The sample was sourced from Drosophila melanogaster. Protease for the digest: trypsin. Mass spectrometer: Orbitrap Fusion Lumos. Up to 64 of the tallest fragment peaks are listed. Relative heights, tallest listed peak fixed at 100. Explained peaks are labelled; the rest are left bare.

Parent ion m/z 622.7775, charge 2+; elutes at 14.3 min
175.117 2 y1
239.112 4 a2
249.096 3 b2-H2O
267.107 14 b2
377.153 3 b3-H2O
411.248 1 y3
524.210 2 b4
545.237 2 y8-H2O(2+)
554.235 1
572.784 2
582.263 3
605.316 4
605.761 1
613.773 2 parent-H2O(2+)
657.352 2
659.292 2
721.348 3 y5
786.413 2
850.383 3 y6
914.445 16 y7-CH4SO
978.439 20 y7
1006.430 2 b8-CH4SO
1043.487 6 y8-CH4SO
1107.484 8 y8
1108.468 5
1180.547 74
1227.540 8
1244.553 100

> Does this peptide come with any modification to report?
Yes, it is modified: oxidation on M6.

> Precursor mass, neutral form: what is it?
Applying (m/z − 1.00728) × 2 yields 1243.540 Da.

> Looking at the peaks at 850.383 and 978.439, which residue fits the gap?
Subtraction gives 128.056, which matches the residue mass of glutamine (Q) (128.059).

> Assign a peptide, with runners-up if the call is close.
HEQEYM(+15.99)HVR 99%

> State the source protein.
CHOp24, isoform A (CHOp24, Q9W4K0), residues 153 to 161.

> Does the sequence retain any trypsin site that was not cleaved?
No missed cleavages.

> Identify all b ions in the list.
b2 and b4.

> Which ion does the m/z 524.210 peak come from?
Ion b4 is the peak at m/z 524.210: the first 4 residues (HEQE), charge 1+.